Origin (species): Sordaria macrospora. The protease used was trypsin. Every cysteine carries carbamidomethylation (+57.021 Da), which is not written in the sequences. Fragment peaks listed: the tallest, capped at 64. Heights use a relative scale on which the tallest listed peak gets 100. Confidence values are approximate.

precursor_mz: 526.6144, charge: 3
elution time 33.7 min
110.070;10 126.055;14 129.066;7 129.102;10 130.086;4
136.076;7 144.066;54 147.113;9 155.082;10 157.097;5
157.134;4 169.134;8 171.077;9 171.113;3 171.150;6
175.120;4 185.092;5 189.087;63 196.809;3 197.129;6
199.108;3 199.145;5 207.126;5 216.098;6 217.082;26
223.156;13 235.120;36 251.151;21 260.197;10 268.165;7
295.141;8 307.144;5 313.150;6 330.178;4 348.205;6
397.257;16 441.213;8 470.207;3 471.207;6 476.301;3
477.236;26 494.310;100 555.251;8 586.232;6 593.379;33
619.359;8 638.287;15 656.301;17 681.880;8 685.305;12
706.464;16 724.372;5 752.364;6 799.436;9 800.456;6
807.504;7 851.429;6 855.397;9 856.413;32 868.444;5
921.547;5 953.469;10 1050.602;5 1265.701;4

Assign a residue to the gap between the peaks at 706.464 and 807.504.
With a residue mass of 101.048, threonine (T) matches the gap of 101.040.

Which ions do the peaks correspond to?
* 147.113 = y1 +K
* 260.197 = y2 +L
* 397.257 = y3 +H
* 494.310 = y4 +P
* 593.379 = y5 +V
* 706.464 = y6 +I
* 807.504 = y7 +T
* 921.547 = y8 +N
* 217.082 = b2 +DT
* 129.102 = y1-H2O
* 130.086 = y1-NH3
* 476.301 = y4-H2O
* 189.087 = a2
* 295.141 = int PSQ-H2O
* 313.150 = int PSQ
* 348.205 = int PHL
* 441.213 = int PSQQ
* 555.251 = int PSQQN
* 656.301 = int PSQQNT
* 110.070 = Imm-H

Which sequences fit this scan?
DTPSQQNTIVPHLK
Reliability: confident, 99%

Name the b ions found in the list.
b2.

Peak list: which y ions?
y1, y2, y3, y4, y5, y6, y7 and y8.

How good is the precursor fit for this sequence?
Error +0.3 ppm vs. calculated m/z 526.6142.